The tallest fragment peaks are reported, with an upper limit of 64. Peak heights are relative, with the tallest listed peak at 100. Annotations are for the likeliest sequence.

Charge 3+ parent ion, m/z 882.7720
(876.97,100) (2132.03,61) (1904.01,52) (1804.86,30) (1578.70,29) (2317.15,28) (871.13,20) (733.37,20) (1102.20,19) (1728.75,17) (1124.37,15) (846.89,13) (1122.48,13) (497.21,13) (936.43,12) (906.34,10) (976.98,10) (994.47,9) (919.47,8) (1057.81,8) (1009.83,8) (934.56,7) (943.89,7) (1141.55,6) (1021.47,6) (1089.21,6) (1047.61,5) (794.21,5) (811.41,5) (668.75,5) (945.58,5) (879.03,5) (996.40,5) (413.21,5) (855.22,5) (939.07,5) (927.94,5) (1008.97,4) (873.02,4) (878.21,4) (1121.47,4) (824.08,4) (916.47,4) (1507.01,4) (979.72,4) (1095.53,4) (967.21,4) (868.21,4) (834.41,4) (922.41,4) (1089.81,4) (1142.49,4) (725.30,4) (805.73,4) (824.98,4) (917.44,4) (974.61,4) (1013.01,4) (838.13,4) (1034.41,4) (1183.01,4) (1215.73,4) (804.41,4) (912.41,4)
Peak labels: y10 994.47, y11 +K 1122.48, y13^2 +TL 668.75, y14^2 +E 733.37, y15 +L 1578.70, y17 +LI 1804.86, y18 +V 1904.01, y19^2 +I 1008.97, y20 +D 2132.03, y21^2 +A 1102.20, y22 +N 2317.15, y23^2 +I 1215.73, b19^2 1021.47, y8-H2O 804.41, y9-H2O 919.47, b5-H2O 497.21, b7-H2O 725.30, b22-H2O^2 1141.55, parent-H2O^3 876.97
Assignment: ESINADIVLILETLKGDTDGMATAR [99%]
Mods: none; Elemental formula: C112H192N30O41S; Precursor mass error: -24.2 ppm; Explained intensity: 60%; Bond coverage: 13 of 24; From protein: Uncharacterozed protein (TOL2_C07690, K0NJ28); Residues: 296-320; Protein's organism: Desulfobacula toluolica; Residues the ladder does not order: E1-S2, T13-L14, G16-D19, G20-R25

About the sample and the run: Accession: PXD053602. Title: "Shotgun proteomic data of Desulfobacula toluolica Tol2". The sample comes from Desulfobacula toluolica Tol2. Recorded for this sample: strain: Tol2; material: cells. The peptides result from digestion with trypsin. The data come from Bruker Daltonics amaZon series. MS2 resolution: low (0.5 m/z tolerance).